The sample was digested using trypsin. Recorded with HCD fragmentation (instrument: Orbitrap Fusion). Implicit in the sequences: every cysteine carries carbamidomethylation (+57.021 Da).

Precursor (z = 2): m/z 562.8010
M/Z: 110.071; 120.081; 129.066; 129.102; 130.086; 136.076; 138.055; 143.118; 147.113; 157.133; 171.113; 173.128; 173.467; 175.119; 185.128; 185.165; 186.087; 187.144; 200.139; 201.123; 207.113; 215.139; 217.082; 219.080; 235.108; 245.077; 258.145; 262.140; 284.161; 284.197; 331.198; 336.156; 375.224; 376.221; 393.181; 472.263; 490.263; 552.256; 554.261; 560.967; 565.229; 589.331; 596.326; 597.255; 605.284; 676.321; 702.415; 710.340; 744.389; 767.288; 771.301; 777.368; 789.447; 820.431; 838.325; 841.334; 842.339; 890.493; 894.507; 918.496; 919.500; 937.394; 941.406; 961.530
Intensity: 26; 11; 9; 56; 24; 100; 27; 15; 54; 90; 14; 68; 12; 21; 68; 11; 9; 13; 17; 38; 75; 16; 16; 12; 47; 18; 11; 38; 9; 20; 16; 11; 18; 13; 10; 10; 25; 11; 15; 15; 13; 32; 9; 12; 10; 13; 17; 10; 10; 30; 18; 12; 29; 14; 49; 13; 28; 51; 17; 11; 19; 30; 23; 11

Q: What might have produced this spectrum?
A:
1. YATSLVNTQK: near certain

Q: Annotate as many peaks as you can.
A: 136.076 = imm(Y), 207.113 = a2, 129.102 = y1-H2O, 147.113 = y1, 890.493 = y8, 235.108 = b2, 589.331 = y5, 789.447 = y7, 490.263 = y4, 130.086 = y1-NH3, 702.415 = y6, 376.221 = y3, 336.156 = b3, 961.530 = y9, 258.145 = y2-NH3, 472.263 = y9-H2O++